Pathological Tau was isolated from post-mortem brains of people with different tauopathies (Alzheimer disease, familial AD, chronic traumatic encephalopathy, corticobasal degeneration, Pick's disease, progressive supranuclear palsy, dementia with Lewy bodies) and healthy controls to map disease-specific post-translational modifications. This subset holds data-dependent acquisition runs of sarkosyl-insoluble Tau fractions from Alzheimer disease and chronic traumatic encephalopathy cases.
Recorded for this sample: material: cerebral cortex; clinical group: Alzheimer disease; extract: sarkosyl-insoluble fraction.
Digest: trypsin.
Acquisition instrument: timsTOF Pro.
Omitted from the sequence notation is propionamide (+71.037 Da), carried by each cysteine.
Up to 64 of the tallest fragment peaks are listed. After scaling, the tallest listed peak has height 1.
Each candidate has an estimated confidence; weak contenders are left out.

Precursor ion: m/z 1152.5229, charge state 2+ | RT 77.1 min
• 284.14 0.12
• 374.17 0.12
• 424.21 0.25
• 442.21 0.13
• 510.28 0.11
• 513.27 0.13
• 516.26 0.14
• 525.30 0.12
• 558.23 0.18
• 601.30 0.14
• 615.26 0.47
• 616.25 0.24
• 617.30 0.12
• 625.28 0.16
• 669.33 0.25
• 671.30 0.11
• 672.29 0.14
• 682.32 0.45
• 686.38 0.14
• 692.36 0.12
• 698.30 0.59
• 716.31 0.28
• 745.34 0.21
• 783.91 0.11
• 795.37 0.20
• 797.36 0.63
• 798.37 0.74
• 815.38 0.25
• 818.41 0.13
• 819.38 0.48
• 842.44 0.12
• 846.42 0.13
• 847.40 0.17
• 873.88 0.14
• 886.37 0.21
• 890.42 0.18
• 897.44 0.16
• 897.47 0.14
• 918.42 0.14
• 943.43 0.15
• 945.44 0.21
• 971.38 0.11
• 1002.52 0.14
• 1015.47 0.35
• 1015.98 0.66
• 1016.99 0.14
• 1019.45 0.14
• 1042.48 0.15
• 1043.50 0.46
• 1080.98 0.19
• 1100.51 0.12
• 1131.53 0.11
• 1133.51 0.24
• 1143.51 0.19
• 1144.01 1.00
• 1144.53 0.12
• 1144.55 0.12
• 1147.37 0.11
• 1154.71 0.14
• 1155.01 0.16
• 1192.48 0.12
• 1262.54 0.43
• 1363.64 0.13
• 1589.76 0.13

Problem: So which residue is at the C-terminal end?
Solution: The residue is lysine (K).

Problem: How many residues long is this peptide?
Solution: Residues: 19.

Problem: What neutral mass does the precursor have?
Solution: 2303.031 Da, from (m/z − 1.00728) × 2.

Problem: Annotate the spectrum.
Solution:
mz,ion
682.32,y5
819.38,y6 +H
890.42,y7 +A
1019.45,y8 +E
1133.51,y9 +N
1262.54,y10 +E
745.34,y12++ +QV
1015.47,y17++
558.23,b4
615.26,b5 +G
716.31,b6 +T
815.38,b7 +V
943.43,b8 +Q
1042.48,b9 +V
698.30,b6-H2O
797.36,b7-H2O
1143.51,precursor-H2O++
1144.01,precursor-NH3++
442.21,int. PWGT
669.33,int. PWGTVQ
1015.98,y17++ iso1

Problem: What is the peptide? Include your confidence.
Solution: (-17.03)-QYPWGTVQVENEAHCDFVK
Chance of being right: 99%

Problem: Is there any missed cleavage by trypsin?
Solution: None present.

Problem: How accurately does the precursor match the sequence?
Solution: The m/z should be 1152.5231 in theory, so the error is -0.2 ppm.

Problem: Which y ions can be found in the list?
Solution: y5, y6, y7, y8, y9, y10, y12 and y17.